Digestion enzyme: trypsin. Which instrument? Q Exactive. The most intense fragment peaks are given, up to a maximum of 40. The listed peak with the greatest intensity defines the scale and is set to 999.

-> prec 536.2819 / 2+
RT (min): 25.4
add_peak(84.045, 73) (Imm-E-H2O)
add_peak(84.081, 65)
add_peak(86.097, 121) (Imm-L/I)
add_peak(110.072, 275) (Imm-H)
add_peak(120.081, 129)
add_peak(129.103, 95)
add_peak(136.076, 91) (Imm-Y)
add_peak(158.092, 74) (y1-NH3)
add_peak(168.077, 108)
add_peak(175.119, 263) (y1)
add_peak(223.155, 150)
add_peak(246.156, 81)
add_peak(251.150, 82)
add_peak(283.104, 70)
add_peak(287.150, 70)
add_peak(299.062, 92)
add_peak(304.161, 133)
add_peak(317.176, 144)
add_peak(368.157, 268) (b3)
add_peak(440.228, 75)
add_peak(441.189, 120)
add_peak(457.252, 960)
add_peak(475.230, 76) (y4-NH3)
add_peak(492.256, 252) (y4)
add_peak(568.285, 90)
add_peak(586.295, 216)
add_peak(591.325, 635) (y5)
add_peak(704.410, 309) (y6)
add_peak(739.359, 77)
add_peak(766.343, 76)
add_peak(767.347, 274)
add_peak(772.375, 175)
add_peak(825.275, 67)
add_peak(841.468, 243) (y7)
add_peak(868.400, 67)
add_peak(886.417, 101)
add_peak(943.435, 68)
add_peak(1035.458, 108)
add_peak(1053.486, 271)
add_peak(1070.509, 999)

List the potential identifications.
TEHIVGPYR 99%